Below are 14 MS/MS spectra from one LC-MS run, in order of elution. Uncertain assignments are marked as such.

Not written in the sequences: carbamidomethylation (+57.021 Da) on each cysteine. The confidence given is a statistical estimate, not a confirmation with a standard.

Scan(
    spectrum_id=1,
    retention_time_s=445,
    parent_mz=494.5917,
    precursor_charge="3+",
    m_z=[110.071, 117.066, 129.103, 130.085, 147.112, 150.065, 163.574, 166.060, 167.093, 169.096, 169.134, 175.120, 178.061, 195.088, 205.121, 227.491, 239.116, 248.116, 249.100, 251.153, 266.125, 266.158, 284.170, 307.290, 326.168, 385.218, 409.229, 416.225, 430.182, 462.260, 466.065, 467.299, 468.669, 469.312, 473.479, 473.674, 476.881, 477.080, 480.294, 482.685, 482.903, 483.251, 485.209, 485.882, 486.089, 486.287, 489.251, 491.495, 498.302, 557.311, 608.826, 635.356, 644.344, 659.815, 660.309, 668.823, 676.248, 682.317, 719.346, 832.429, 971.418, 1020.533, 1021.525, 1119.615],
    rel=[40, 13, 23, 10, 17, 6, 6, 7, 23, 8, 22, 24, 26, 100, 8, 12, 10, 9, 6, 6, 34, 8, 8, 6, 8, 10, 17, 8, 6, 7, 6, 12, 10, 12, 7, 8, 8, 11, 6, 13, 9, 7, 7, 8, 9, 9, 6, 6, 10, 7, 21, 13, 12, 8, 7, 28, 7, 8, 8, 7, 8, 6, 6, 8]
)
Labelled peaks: [(195.088, "b2"), (110.071, "imm H"), (266.125, "b3"), (167.093, "a2"), (129.103, "y1-H2O"), (608.826, "y10^2+"), (147.112, "y1"), (635.356, "y5"), (644.344, "y11^2+"), (239.116, "int(TH)"), (385.218, "y3"), (498.302, "y4"), (130.085, "y1-NH3"), (248.116, "b3-H2O"), (284.170, "y2"), (169.096, "int(AP)"), (326.168, "int(PVE)"), (719.346, "b7"), (659.815, "b12-NH3^2+"), (1020.533, "y8"), (480.294, "y4-H2O")]
Interpretation: GHAPVEQQHITHK (99%)
Formula: C64H100N22O19 | Precursor mass error: -0.2 ppm | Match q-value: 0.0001 | Source protein: VWFA and cache domain-containing protein 1 (CACHD1, F1N4N7) | Observed mass: 1480.753 Da

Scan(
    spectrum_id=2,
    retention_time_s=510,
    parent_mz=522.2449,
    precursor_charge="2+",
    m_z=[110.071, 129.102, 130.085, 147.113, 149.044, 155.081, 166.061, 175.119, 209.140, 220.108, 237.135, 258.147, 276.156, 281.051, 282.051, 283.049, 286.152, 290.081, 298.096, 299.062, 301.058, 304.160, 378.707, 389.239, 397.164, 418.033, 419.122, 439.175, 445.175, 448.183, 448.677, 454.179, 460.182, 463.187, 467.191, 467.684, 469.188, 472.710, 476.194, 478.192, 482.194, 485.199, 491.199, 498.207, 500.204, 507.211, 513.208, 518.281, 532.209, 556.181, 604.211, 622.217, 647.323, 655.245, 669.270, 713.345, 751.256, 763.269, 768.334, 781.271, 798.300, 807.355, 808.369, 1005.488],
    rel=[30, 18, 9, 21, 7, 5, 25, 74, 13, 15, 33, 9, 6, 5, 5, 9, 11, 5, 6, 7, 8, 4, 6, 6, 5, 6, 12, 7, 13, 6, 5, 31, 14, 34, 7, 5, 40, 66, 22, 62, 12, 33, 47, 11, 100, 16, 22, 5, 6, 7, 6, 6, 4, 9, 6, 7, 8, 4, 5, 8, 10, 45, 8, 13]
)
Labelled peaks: [(472.710, "y7^2+"), (807.355, "y6"), (237.135, "b2"), (110.071, "imm H"), (147.113, "y1"), (129.102, "y1-H2O"), (209.140, "a2"), (419.122, "int(CEE)"), (655.245, "b5"), (130.085, "y1-NH3"), (258.147, "y2-H2O"), (556.181, "int(HCEE)"), (276.156, "y2"), (532.209, "int(CEEL)"), (389.239, "y3"), (518.281, "y4"), (397.164, "b3"), (768.334, "b6"), (647.323, "y5")]
Interpretation: VHCEELEK (99%)
Formula: C43H70N12O16S | Precursor mass error: -0.1 ppm | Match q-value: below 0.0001 | Source protein: Hook microtubule tethering protein 1 (HOOK1, E1BAT1) | Observed mass: 1042.475 Da

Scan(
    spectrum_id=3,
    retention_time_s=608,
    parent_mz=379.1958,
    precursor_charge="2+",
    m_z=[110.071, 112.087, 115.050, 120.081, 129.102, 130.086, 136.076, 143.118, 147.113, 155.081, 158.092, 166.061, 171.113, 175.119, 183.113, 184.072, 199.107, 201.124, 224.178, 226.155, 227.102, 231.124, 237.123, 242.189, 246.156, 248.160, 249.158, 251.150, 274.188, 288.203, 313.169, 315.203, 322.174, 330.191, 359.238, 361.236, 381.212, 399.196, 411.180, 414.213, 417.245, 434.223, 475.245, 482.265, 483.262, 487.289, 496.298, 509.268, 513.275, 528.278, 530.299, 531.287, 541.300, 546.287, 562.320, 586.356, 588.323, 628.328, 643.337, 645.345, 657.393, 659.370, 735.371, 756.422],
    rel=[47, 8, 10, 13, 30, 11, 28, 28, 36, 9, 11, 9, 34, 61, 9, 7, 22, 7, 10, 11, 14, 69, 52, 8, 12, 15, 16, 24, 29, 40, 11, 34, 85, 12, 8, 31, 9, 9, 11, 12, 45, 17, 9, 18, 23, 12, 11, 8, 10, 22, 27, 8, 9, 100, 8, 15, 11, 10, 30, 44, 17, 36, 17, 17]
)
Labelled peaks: [(546.287, "y4"), (322.174, "y5^2+"), (175.119, "y1"), (417.245, "y3"), (288.203, "y2"), (643.337, "y5"), (528.278, "y4-H2O"), (313.169, "y5-H2O^2+"), (158.092, "y1-NH3"), (115.050, "b2"), (112.087, "imm R-NH3")]
Interpretation: GGPEEIR (95%)
Formula: C31H52N10O12 | Precursor mass error: +0.6 ppm | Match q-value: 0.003 | Observed mass: 756.377 Da
Probable second peptide in the scan: VAVATPAK/2 at m/z 378.74, with y1 147.113, b2 171.113, y3 315.203, y5 487.289, y6 586.356, y7 657.393

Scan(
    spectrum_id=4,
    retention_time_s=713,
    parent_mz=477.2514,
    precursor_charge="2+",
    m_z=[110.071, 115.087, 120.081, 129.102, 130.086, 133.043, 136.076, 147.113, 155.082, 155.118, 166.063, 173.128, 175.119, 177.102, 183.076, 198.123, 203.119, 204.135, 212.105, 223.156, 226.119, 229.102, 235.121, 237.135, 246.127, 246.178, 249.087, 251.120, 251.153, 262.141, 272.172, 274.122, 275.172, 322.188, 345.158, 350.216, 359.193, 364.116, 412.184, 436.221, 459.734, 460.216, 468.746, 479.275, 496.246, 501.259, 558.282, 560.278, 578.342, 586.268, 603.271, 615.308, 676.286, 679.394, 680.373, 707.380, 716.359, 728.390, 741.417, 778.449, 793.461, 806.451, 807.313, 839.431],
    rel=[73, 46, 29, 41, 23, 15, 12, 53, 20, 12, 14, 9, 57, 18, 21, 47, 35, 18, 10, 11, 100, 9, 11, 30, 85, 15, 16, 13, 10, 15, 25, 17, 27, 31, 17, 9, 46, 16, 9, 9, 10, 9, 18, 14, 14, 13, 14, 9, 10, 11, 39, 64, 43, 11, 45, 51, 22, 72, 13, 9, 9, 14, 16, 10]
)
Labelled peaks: [(246.127, "a2"), (110.071, "imm H"), (147.113, "y1"), (359.193, "y3"), (680.373, "y6"), (129.102, "y1-H2O"), (322.188, "int(AIH)"), (130.086, "y1-NH3"), (345.158, "b3"), (274.122, "b2"), (262.141, "y2"), (133.043, "a1"), (496.246, "y4"), (793.461, "y7")]
Interpretation: CLAIHPDK (90%)
Formula: C41H68N12O12S | Precursor mass error: +8.6 ppm | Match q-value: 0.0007 | Source protein: Echinoderm microtubule-associated protein-like 4 (EML4, A0AAA9S0H3) | Observed mass: 952.488 Da

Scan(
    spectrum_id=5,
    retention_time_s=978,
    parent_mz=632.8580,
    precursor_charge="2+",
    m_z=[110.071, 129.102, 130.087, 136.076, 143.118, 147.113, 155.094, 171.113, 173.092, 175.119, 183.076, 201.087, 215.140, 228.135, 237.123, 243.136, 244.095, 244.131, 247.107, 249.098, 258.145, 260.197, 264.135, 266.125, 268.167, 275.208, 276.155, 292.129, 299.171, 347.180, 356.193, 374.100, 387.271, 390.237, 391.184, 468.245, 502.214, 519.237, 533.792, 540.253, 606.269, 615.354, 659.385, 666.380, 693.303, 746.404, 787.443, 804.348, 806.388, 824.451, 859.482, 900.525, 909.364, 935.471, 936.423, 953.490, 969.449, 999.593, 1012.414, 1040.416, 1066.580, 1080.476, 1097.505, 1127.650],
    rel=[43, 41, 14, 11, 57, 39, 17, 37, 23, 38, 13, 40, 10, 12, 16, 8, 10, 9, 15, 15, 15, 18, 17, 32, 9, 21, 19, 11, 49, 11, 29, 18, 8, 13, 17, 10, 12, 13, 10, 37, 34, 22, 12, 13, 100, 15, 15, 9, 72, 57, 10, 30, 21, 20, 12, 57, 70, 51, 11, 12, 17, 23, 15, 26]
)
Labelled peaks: [(999.593, "y9"), (110.071, "imm H"), (175.119, "y1"), (266.125, "b2"), (900.525, "y8"), (1127.650, "y10"), (787.443, "y7"), (249.098, "b2-NH3"), (659.385, "y6"), (347.180, "b3-H2O"), (387.271, "y3")]
Interpretation: HQVLQSQGVLR (99%)
Formula: C54H93N19O16 | Precursor mass error: -2.6 ppm | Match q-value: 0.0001 | Source protein: Pulmonary surfactant-associated protein A (SFTPA1, Q6RXL1) | Observed mass: 1263.701 Da
Probable second peptide in the scan: EAIEGTYIDKK/2 at m/z 633.83, with y1 147.113, b2 201.087, y2 275.208, y3 390.237, y5 666.380, y7 824.451, y8 953.490, y9 1066.580

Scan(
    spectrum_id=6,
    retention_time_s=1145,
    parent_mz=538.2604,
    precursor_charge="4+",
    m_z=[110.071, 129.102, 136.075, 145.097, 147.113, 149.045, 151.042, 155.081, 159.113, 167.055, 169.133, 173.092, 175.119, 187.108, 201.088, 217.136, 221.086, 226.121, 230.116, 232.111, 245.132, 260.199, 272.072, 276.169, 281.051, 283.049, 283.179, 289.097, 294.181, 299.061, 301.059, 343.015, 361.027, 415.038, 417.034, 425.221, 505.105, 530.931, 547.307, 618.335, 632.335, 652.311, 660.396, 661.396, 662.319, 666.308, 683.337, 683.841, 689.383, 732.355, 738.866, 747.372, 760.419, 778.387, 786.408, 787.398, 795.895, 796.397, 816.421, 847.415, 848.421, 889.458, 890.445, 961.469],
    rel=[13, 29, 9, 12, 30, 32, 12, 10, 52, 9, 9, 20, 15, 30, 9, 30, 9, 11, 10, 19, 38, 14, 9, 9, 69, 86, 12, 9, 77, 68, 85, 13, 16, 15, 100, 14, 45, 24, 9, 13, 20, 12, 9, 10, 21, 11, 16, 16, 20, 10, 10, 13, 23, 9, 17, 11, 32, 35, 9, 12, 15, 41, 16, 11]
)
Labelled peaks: [(796.397, "y13^2+ isotope"), (795.895, "y13^2+"), (147.113, "y1"), (129.102, "y1-H2O"), (530.931, "y13^3+"), (173.092, "b2"), (683.841, "y11^2+ isotope"), (683.337, "y11^2+"), (260.199, "y2"), (747.372, "y12^2+"), (110.071, "imm H"), (145.097, "a2"), (155.081, "b2-H2O"), (738.866, "y12-NH3^2+")]
Interpretation: ATQCVPQEEIRDDNPHLK (90%)
Formula: C89H144N28O32S | Precursor mass error: -4.5 ppm | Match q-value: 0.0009 | Source protein: GrpE protein homolog 1, mitochondrial (GRPEL1, Q3SZC1) | Observed mass: 2149.012 Da

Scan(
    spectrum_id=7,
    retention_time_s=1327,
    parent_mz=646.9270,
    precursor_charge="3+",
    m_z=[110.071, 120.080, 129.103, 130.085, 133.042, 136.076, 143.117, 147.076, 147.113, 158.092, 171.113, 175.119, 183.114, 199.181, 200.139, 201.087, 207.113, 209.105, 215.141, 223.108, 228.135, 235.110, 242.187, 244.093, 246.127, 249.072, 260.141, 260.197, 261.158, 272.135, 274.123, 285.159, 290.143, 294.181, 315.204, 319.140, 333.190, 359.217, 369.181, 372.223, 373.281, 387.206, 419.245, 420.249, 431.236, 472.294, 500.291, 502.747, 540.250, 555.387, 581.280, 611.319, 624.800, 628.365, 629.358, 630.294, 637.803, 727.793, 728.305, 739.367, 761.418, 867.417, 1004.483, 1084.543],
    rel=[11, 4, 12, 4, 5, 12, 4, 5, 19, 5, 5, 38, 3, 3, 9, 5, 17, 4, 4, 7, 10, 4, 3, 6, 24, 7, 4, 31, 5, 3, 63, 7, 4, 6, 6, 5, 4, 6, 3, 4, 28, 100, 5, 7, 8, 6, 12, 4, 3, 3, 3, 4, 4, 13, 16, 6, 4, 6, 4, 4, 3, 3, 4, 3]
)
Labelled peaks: [(147.113, "y1"), (207.113, "a2"), (136.076, "imm Y"), (129.103, "y1-H2O"), (110.071, "imm H"), (727.793, "y13^2+"), (294.181, "y2"), (133.042, "imm C(cam)"), (235.110, "b2"), (120.080, "imm F"), (130.085, "y1-NH3")]
Interpretation: AYSYCGGGNHGYDNEFK (90%)
Formula: C84H111N23O29S | Precursor mass error: -2.4 ppm | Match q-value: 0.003 | Source protein: Ectonucleotide pyrophosphatase/phosphodiesterase family member 3 (ENPP3, P15396) | Observed mass: 1937.759 Da

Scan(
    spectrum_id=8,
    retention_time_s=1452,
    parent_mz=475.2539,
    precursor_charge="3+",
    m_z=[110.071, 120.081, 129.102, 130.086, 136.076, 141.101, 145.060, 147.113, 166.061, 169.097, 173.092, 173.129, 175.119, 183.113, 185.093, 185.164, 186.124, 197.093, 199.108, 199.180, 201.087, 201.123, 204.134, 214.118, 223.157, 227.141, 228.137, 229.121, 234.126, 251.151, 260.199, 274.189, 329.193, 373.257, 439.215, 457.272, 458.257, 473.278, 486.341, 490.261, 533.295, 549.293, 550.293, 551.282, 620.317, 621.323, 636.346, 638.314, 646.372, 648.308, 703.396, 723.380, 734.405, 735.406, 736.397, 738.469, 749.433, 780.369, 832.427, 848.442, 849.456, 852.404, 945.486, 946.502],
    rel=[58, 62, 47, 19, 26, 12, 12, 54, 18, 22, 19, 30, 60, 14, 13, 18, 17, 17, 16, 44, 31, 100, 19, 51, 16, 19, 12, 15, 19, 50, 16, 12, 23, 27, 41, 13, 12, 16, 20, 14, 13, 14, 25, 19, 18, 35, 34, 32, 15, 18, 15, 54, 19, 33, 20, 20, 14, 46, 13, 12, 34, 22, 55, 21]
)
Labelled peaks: [(201.123, "a2"), (110.071, "imm H"), (945.486, "y8"), (147.113, "y1"), (129.102, "y1-H2O"), (130.086, "y1-NH3"), (648.308, "y5"), (229.121, "b2"), (533.295, "y4"), (848.442, "y7")]
Interpretation: DLLHPSLDEEKK (99%)
Formula: C62H102N16O22 | Precursor mass error: +3.1 ppm | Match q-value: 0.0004 | Observed mass: 1422.740 Da

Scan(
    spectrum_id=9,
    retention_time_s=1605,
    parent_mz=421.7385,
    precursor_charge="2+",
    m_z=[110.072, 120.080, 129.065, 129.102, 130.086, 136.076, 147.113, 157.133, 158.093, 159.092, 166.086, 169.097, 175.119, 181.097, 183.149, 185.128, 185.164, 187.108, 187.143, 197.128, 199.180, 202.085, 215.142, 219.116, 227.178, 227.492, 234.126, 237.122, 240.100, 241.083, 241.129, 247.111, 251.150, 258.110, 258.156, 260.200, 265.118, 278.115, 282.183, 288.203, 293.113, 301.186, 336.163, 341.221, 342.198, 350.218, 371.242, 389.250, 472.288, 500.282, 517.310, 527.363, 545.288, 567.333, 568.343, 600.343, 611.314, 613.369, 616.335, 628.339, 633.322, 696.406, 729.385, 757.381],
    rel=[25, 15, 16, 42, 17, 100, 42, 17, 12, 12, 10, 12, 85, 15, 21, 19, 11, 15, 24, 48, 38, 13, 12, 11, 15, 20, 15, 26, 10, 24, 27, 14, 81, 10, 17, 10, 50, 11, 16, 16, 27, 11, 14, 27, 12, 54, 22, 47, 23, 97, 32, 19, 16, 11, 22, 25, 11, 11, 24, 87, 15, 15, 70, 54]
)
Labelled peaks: [(175.119, "y1"), (389.250, "y3"), (600.343, "y5"), (371.242, "y3-H2O"), (288.203, "y2"), (696.406, "y6-NH3"), (158.093, "y1-NH3"), (215.142, "a2")]
Interpretation: [Acetyl]-SIPNTLR (80%)
Observed mass: 841.462 Da

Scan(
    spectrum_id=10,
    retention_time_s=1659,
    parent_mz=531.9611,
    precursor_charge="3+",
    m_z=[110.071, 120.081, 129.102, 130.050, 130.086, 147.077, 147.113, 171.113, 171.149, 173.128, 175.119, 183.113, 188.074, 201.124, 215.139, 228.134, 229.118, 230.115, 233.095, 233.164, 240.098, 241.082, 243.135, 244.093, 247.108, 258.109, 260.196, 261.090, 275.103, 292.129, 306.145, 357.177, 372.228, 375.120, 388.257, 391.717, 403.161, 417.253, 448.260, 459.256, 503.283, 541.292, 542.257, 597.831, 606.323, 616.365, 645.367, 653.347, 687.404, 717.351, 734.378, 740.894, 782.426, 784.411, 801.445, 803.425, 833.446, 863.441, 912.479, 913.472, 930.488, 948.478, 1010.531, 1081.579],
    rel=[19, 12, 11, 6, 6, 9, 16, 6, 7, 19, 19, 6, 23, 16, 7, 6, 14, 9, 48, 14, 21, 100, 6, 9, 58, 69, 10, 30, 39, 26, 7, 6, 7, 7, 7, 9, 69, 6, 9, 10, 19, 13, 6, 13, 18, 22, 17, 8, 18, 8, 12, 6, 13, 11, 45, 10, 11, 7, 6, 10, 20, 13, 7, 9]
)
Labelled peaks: [(175.119, "y1"), (110.071, "imm H"), (645.367, "y5"), (782.426, "y6"), (597.831, "y10^2+"), (541.292, "y9^2+"), (448.260, "y7^2+"), (391.717, "y6^2+"), (1081.579, "y9"), (653.347, "y11-NH3^2+"), (1010.531, "y8"), (171.113, "b2"), (740.894, "y13^2+"), (417.253, "y3")]
Interpretation: LGTQLADLHLDNKR (90%)
Formula: C68H116N22O22 | Precursor mass error: -1.2 ppm | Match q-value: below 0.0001 | Source protein: protein-ribulosamine 3-kinase (FN3KRP, Q0P592) | Observed mass: 1592.861 Da
Probable second peptide in the scan: MENALDQLK/2 at m/z 531.26, with y1 147.113, y2 260.196, b2 261.090, y3 388.257, y4 503.283, y5 616.365, y6 687.404, y7 801.445, y8 930.488

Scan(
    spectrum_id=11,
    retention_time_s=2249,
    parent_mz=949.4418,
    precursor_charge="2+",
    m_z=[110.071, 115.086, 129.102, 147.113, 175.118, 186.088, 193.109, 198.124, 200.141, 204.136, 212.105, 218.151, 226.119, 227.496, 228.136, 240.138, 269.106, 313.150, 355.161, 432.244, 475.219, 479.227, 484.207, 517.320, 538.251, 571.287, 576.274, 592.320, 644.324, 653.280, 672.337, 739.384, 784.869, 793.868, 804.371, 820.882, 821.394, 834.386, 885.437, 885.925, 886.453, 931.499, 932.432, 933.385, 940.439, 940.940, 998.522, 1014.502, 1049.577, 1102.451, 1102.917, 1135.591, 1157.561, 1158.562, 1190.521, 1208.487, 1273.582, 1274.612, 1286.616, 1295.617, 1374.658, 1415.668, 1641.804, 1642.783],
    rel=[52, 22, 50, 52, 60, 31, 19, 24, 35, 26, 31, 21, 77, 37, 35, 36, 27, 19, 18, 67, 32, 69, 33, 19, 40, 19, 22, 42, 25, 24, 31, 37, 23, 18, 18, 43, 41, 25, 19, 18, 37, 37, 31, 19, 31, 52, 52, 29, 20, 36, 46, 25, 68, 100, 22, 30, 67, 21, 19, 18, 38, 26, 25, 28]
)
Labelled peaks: [(1157.561, "y10"), (940.940, "precursor-NH3^2+"), (147.113, "y1"), (129.102, "y1-H2O"), (820.882, "y14^2+"), (240.138, "b2-H2O"), (940.439, "precursor-H2O^2+"), (672.337, "y6"), (204.136, "y2"), (1415.668, "y12"), (571.287, "y5"), (1286.616, "y11")]
Interpretation: EKPQEEPTTWTGYFGK (90%)
Formula: C87H124N20O28 | Precursor mass error: -10.7 ppm | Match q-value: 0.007 | Source protein: WD repeat domain phosphoinositide-interacting protein 2 (WIPI2, A0AAA9T7B5) | Observed mass: 1896.869 Da

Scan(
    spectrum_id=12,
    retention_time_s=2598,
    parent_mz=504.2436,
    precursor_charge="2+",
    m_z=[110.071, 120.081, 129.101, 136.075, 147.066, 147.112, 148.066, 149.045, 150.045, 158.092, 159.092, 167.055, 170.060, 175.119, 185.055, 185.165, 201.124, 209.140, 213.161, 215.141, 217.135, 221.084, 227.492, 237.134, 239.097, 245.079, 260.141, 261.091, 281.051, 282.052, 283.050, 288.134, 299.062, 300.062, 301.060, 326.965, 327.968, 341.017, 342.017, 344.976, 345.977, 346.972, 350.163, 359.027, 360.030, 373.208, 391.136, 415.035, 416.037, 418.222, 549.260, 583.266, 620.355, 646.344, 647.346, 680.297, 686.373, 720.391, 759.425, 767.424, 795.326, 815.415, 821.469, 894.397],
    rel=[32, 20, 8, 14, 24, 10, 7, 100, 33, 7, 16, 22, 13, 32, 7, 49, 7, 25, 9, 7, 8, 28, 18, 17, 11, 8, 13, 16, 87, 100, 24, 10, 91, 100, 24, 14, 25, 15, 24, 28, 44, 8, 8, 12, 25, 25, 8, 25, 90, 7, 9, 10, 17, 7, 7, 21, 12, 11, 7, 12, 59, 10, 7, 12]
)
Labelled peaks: [(795.326, "y6"), (185.165, "a2"), (175.119, "y1"), (680.297, "y5"), (159.092, "imm W"), (894.397, "y7"), (549.260, "y4"), (213.161, "b2"), (418.222, "y3"), (158.092, "y1-NH3")]
Interpretation: LVDMMGWR (90%)
Formula: C44H70N12O11S2 | Precursor mass error: -0.2 ppm | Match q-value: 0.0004 | Source protein: Laminin subunit alpha-3 (LAMA3, A0AAA9RWY8) | Observed mass: 1006.473 Da

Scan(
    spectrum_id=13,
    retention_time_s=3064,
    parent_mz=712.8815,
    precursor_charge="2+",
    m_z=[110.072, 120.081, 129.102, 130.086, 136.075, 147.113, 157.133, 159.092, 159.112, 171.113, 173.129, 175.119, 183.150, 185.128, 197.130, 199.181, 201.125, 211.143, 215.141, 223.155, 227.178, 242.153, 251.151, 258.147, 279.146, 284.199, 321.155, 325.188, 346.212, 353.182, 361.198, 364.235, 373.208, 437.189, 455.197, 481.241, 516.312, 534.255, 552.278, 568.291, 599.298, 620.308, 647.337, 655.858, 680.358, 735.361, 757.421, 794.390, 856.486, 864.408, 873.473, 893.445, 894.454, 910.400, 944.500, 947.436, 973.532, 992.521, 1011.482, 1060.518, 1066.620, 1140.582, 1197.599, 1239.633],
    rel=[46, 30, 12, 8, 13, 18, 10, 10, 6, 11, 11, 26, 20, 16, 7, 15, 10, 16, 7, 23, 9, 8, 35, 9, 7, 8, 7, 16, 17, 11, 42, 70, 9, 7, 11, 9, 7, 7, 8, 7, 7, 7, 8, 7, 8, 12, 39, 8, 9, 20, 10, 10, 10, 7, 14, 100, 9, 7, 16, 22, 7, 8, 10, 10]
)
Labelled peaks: [(147.113, "y1"), (346.212, "y3"), (325.188, "a4"), (944.500, "y9"), (129.102, "y1-H2O"), (353.182, "b4"), (873.473, "y8"), (258.147, "y2-NH3"), (481.241, "b5"), (130.086, "y1-NH3"), (552.278, "b6"), (516.312, "y5")]
Interpretation: [Gln->pyro-Glu]-QAGLQADLEAVAQK (80%); alternatively ILHLPTSWDWR as its M+1 isotope (5%)
More than one sequence is compatible with the scan.
Observed mass: 1423.748 Da

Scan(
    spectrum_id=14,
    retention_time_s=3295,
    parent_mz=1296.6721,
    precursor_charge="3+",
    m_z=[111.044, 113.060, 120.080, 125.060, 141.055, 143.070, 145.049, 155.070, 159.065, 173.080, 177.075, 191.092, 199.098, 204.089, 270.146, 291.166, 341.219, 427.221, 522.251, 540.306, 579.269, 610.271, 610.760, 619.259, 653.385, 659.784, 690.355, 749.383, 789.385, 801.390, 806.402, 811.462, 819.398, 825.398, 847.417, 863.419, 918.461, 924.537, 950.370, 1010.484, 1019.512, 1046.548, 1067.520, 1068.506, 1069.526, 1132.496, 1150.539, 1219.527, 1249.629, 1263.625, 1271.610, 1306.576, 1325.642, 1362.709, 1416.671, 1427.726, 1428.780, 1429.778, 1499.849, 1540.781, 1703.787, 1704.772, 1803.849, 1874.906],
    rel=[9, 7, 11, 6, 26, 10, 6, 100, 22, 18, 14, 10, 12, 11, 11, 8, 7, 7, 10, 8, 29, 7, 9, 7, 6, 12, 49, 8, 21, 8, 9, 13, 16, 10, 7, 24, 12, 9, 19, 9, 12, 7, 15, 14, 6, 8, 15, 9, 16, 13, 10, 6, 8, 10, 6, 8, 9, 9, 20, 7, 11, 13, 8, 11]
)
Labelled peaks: [(690.355, "y7"), (1499.849, "b15"), (819.398, "y8"), (1249.629, "y12"), (1150.539, "y11"), (1019.512, "y10"), (918.461, "y9"), (120.080, "imm F"), (1362.709, "y13"), (924.537, "b10"), (801.390, "y8-H2O"), (341.219, "b4")]
Interpretation: VGLAIKPGTSVEYLAPWANQIDMALVMTVEPGFGGQK (90%)
Formula: C177H279N43O51S2 | Precursor mass error: -1.5 ppm | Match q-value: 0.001 | Source protein: Ribulose-phosphate 3-epimerase (RPE, A0AAA9RRX3) | Observed mass: 3886.994 Da

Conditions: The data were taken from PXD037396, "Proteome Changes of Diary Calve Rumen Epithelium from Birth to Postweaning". Biological source: Bos taurus. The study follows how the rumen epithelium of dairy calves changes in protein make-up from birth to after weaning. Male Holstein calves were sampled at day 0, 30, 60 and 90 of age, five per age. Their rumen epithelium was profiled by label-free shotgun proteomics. The proteins underwent trypsin digestion. Instrument: Q Exactive HF, HCD.